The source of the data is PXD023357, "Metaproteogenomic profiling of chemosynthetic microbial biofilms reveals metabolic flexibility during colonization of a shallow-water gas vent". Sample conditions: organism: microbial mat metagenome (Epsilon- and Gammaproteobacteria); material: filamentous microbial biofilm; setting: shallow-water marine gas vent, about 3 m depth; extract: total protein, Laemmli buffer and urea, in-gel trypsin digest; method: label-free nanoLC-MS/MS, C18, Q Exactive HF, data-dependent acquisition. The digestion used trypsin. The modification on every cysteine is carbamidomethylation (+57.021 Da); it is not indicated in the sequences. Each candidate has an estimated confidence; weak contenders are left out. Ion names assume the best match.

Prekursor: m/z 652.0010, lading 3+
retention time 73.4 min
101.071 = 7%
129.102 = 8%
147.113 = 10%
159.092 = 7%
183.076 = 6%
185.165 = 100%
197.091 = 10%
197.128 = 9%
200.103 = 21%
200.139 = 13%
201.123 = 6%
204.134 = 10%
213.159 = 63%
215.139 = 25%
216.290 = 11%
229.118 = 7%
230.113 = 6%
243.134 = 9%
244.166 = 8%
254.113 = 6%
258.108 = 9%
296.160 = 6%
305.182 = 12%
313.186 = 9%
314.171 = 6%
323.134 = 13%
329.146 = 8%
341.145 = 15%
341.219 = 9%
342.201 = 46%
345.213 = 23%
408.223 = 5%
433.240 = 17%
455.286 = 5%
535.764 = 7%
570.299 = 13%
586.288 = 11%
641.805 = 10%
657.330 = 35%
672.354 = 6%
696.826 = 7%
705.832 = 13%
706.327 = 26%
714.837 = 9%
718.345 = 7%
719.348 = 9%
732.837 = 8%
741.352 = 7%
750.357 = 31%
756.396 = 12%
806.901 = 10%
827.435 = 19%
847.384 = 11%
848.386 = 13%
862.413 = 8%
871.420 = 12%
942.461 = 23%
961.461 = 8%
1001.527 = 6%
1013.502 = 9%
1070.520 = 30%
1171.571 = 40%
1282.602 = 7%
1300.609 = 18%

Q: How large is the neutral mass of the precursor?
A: 1952.981 Da. Working: subtract the proton mass 1.00728 from the m/z, then multiply by 3.

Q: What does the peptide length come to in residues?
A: It has 20 residues.

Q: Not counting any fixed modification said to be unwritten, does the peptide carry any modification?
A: Negative.

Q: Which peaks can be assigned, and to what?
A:
147.11	y1 +K
204.13	y2 +G
305.18	y3 +T
433.24	y5 +GA
570.30	y6 +H
657.33	y7 +S
714.84	y15++
750.36	y16++ +A
806.90	y17++ +I
871.42	y18++ +E
213.16	b2 +LV
342.20	b3 +E
455.29	b4 +I
129.10	y1-H2O
705.83	y15-H2O++
706.33	y15-NH3++
741.35	y16-H2O++
862.41	y18-H2O++
185.17	a2
201.12	internal-IS
215.14	internal-EI-CO
229.12	internal-VE
230.11	internal-TGA
243.13	internal-EI
258.11	internal-ADA
296.16	internal-EIA-H2O
314.17	internal-EIA

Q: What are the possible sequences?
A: LVEIANETGADAISHGATGK (confidence 0.98)

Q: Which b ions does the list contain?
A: b2, b3 and b4.

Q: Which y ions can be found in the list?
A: y1, y2, y3, y5, y6, y7, y15, y16, y17 and y18.

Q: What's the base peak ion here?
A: mz=185.165; ion=a2; description=the first 2 residues (LV), charge 1+, minus CO

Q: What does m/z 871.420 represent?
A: The ion y18++ gives the peak at m/z 871.420; it corresponds to the last 18 residues (EIANETGADAISHGATGK), charge 2+.